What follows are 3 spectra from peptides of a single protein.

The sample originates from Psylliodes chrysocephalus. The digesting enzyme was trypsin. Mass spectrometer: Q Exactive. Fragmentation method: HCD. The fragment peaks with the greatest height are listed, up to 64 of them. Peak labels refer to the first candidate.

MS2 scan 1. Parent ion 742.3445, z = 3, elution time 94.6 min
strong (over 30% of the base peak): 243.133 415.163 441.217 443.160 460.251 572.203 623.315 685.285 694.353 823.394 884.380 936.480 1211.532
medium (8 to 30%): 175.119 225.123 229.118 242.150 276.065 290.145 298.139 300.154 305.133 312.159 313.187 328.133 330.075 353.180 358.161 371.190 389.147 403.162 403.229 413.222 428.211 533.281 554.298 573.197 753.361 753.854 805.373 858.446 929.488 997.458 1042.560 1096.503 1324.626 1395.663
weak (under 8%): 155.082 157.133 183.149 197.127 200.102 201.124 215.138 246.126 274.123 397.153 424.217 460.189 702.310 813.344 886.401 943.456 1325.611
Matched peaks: y1 +R (175.119); y2 +D (290.145); y3 +L (403.229); y4 +G (460.251); y5 +Y (623.315); y5^2 (312.159); y6 +A (694.353); y7 +E (823.394); y8 +L (936.480); y9 +C[Carbamidomethyl] (1096.503); y10 +D (1211.532); y11 +L (1324.626); y12 +A (1395.663); b4 (460.189); b6 +EL (702.310); y7-18 (805.373); y13-18^2 (753.361); y13-17^2 (753.854); b7-17 (813.344); b8-17 (884.380); b9-17 (997.458); int QA (200.102); int DL-28 (201.124); int LE-28 (215.138); int LE-18 (225.123); int DL (229.118); int LQ (242.150); int LE (243.133); int C[Carbamidomethyl]L-28 (246.126); int C[Carbamidomethyl]L (274.123); int DC[Carbamidomethyl] (276.065); int ADL (300.154); int LQA (313.187); int ELQ-18 (353.180); int DLE (358.161); int ELQ (371.190); int LDC[Carbamidomethyl] (389.147); int C[Carbamidomethyl]LE (403.162); int QALD (428.211)
Call: C[Carbamidomethyl]ADLELQALDC[Carbamidomethyl]LEAYGLDR (near certain, 99%)

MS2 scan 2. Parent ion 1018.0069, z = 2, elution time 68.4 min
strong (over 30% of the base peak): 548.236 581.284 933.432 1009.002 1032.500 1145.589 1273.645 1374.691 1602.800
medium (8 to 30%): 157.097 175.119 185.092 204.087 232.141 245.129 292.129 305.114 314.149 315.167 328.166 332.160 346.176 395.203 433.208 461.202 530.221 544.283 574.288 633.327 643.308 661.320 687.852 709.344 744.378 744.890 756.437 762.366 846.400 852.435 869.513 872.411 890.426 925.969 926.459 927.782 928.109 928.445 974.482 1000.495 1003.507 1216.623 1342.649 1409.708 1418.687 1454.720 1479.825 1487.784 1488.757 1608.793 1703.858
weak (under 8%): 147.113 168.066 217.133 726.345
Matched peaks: y1 +R (175.119); y2 +G (232.141); y3 +Y (395.203); y4 +W (581.284); y5 +Q (709.344); y6 +H (846.400); y7 +S (933.432); y8 +V (1032.500); y9 +I (1145.589); y10 +A (1216.623); y11 +G (1273.645); y12 +T (1374.691); y12^2 (687.852); y13 +L (1487.784); y14 +D (1602.800); y15 +T (1703.858); y15^2 (852.435); y16^2 +F (925.969); y17^2 +P (974.482); b2 +SP (185.092); b3 +F (332.160); b4 +T (433.208); b5 +D (548.236); b6 +L (661.320); b7 +T (762.366); b9 +GA (890.426); b10 +I (1003.507); b14 (1454.720); b3-18 (314.149); b5-18 (530.221); b6-18 (643.308); b9-18 (872.411); a2 (157.097); a6 (633.327); parent-18^2 (1009.002); int PF-28 (217.133); int PF (245.129); int PFT-18 (328.166); int PFT (346.176); int PFTD (461.202); int PFTDL (574.288)
Call: SPFTDLTGAIVSHQWYGR (near certain, 99%)

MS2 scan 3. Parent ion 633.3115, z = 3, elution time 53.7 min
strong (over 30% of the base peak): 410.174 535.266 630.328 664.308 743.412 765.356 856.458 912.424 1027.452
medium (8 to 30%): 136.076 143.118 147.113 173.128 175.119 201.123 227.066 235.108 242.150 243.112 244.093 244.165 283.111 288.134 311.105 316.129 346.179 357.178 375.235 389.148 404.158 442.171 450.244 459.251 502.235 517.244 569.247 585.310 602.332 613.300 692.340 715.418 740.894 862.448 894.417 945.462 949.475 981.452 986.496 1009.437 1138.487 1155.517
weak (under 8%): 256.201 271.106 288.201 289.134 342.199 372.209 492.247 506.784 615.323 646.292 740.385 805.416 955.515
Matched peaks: y1 +R (175.119); y2 +L (288.201); y3 +S (375.235); y4 +C[Carbamidomethyl] (535.266); y5 +E (664.308); y6 +T (765.356); y7 +F (912.424); y8 +D (1027.452); y9 +Q (1155.517); b2 +KC[Carbamidomethyl] (289.134); b3 +D (404.158); b4 +L (517.244); b5 +L (630.328); b6 +L (743.412); b6^2 (372.209); b8 +QD (986.496); y5-18 (646.292); y7-18 (894.417); y8-18 (1009.437); y9-17 (1138.487); y9-18^2 (569.247); b5-17 (613.300); a5 (602.332); a6 (715.418); int SL-28 (173.128); int SL (201.123); int LQ (242.150); int QD (244.093); int DLL (342.199); int LQD (357.178); int C[Carbamidomethyl]DL (389.148); int C[Carbamidomethyl]DLL (502.235)
Call: KC[Carbamidomethyl]DLLLQDFTEC[Carbamidomethyl]SLR (near certain, 99%)

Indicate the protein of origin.
NADH dehydrogenase [ubiquinone] iron-sulfur protein 5 (PSYICH_LOCUS10408, A0A9P0D0C8).

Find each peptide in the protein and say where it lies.
SPFTDLTGAIVSHQWYGR (9-26), CADLELQALDCLEAYGLDR (27-45), KCDLLLQDFTECSLR (49-63).

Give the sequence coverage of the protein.
52 of 101 residues (51%).